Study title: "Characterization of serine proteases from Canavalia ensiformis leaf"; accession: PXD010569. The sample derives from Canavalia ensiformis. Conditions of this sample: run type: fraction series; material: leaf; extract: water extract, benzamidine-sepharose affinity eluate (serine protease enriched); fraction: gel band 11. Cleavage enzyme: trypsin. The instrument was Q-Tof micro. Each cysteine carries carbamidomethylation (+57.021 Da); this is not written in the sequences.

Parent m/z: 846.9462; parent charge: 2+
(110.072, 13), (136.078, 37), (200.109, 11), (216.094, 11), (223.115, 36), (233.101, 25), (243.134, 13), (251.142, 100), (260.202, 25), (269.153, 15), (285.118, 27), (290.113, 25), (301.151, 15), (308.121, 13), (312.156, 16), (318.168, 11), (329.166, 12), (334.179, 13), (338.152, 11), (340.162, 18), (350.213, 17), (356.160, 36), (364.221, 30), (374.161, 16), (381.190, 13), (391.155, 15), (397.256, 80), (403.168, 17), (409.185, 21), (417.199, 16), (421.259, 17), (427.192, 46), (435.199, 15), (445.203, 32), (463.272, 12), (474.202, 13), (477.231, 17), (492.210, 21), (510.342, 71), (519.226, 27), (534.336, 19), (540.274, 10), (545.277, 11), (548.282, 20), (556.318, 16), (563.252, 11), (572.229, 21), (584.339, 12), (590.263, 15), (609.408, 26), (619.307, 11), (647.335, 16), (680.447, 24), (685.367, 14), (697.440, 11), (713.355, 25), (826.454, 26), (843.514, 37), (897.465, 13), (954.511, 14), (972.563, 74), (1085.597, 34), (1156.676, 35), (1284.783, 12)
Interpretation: YSGTGAAIEYAVLHLK
Estimated confidence: secure, 99%
PTMs: none
Chemical formula: C78H121N19O23
Monoisotopic mass: 1691.8883 Da
Bonds covered: 9 of 15
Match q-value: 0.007
Order not fixed by the main ion series: Y1-G3, T4-A6, A7-I8, L15-K16
What each peak is: y2 260.202; y3 397.256; y4 510.342; y5 609.408; y6 680.447; y7 843.514; y8 972.563; y10 1156.676; b3 308.121; b3-H2O 290.113; b4-H2O 391.155; b6-H2O 519.226; b7-H2O 590.263; internal GTG 216.094; internal IE 243.134; internal TGAA 301.151; internal YAV 334.179; internal AVLH 421.259; internal AIEY 477.231; imm H 110.072; imm Y 136.078